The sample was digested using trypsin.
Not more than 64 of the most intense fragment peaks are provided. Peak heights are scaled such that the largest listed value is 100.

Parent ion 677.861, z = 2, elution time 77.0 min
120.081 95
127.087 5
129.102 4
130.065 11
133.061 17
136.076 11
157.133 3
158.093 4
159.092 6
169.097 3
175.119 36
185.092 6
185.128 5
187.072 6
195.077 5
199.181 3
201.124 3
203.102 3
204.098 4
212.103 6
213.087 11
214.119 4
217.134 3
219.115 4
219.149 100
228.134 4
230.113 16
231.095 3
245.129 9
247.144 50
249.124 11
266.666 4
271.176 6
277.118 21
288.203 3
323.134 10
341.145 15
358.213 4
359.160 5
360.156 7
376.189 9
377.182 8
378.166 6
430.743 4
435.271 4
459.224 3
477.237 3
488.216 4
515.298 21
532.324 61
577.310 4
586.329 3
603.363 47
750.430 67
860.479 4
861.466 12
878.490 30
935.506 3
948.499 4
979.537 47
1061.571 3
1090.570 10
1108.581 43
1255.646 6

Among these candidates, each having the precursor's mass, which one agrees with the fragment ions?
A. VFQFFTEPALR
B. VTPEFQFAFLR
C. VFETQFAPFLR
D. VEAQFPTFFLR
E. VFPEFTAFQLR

Answer C: VFETQFAPFLR.

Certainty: firm, 99%
Ions assigned: 175.119 y1+, 288.203 y2+, 435.271 y3+, 532.324 y4+, 603.363 y5+, 750.430 y6+, 878.490 y7+, 979.537 y8+, 1108.581 y9+, 1255.646 y10+, 247.144 b2+, 376.189 b3+, 477.237 b4+, 158.093 y1-NH3+, 271.176 y2-NH3+, 515.298 y4-NH3+, 586.329 y5-NH3+, 861.466 y7-NH3+, 1090.570 y9-H2O+, 459.224 b4-H2O+, 219.149 a2+, 169.097 internal AP, 203.102 internal ET-CO, 212.103 internal TQ-H2O, 213.087 internal ET-H2O, 217.134 internal PF-CO, 219.115 internal FA, 230.113 internal TQ, 231.095 internal ET, 245.129 internal PF, 249.124 internal FE-CO, 277.118 internal FE, 358.213 internal PFL, 360.156 internal FET-H2O, 377.182 internal TQF, 378.166 internal FET, 120.081 immonium F